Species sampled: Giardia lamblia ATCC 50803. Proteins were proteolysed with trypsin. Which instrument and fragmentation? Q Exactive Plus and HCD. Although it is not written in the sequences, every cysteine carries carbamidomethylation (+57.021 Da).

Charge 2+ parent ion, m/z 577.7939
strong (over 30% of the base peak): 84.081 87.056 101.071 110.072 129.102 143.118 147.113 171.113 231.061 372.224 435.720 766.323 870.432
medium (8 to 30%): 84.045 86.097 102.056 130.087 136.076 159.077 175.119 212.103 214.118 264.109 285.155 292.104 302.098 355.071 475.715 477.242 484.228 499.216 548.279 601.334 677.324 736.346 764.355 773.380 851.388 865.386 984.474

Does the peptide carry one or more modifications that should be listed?
No.

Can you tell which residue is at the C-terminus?
It is lysine (K).

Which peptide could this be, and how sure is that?
- AVNPGDTQPQK 99%

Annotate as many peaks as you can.
84.045: immonium Q-NH3
84.081: immonium K-NH3
87.056: immonium N
101.071: immonium Q
129.102: y1-H2O
130.087: y1-NH3
143.118: a2
147.113: y1
171.113: b2
212.103: internal-NP
214.118: internal-VN
285.155: b3
372.224: y3
435.720: y8(2+)
484.228: y9-NH3(2+)
499.216: internal-PGDTQ
601.334: y5
773.380: y7
870.432: y8
984.474: y9

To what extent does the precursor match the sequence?
The theoretical value, m/z 577.7937, yields a relative error of +0.4 ppm.

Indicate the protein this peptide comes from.
Uncharacterized protein (GL50803_0060213, A0A644F8L6, Giardia intestinalis), residues 423 to 433.

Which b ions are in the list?
b2 and b3.

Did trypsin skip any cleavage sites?
None.